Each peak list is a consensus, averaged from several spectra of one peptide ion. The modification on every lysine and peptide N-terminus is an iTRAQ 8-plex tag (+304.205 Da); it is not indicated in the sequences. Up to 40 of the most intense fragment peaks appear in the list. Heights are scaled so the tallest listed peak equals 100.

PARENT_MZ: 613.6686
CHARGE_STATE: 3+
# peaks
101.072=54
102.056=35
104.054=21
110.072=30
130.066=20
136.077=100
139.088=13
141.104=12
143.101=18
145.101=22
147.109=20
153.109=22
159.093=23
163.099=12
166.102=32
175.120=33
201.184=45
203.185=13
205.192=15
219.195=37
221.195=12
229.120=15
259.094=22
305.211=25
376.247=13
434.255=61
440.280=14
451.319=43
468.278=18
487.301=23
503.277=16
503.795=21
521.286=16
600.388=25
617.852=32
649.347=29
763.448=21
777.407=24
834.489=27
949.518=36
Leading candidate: ESQQLDAYLQALR
Certainty: secure, 99%
Mods: only the fixed ones
Formula: C73[13C]7H131N22[15N]O26
Explained intensity: 49%
Backbone bonds with an ion: 10 of 12
Taxon: Escherichia coli
Annotation:
175.120 y_1
487.301 y_4
600.388 y_5
763.448 y_6
834.489 y_7
949.518 y_8
434.255 b_1
521.286 b_2
649.347 b_3
777.407 b_4
503.277 b_2-H2O
101.072 immonium Q
102.056 immonium E
136.077 immonium Y
305.211 whole tag

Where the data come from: Derived from Escherichia coli. Precursors were fragmented using HCD.